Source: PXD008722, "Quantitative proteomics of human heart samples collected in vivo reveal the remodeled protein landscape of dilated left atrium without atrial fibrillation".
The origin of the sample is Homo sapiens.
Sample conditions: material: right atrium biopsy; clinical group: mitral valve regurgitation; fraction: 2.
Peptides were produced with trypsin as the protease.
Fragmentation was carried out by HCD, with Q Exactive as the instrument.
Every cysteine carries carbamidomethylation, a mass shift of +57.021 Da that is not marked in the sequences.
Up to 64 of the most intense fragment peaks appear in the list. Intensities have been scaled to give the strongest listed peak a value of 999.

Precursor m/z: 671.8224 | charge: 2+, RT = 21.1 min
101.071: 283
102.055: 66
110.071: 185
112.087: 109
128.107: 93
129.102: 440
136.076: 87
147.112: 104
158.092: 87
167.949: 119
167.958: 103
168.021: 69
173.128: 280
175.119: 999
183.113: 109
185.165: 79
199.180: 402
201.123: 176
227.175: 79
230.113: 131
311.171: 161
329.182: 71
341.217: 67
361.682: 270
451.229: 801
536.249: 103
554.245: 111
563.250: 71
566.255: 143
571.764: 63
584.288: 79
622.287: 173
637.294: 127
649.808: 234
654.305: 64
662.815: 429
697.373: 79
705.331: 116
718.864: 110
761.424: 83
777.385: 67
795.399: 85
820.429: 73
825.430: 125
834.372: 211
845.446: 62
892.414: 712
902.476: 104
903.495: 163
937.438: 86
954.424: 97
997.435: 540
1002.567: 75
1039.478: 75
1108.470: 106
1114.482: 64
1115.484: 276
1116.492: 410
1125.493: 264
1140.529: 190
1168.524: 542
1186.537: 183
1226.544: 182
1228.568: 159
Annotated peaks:
m/z 175.119: y1
m/z 451.229: y3
m/z 892.414: b7
m/z 1168.524: b9
m/z 997.435: y7-NH3
m/z 662.815: precursor-H2O(2+)
m/z 101.071: imm Q
m/z 173.128: a2
m/z 361.682: y5(2+)
m/z 1125.493: y8-NH3
m/z 834.372: y6-NH3
m/z 1140.529: a9
m/z 1226.544: y9-NH3
m/z 201.123: b2
m/z 622.287: y9(2+)
m/z 311.171: b3-H2O
m/z 566.255: y4
m/z 230.113: internal TQ
m/z 705.331: y5-NH3
m/z 112.087: imm R-NH3
m/z 183.113: b2-H2O
m/z 158.092: y1-NH3
m/z 136.076: imm Y
m/z 1039.478: b8
m/z 329.182: b3
m/z 563.250: y8-NH3(2+)
m/z 777.385: b6
m/z 102.055: imm E
m/z 571.764: y8(2+)
Proposed peptides:
1. VTQYERDFER | very high, 99%
Mods: none
Chemical formula: C58H87N17O20
Calculated monoisotopic mass: 1341.6313 Da
Matched intensity: 61%
Backbone bonds with an ion: 8 of 9
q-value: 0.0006
Protein's organism: Homo sapiens
Observed mass: 1341.630 Da
Order not fixed by the main ion series: Y4-E5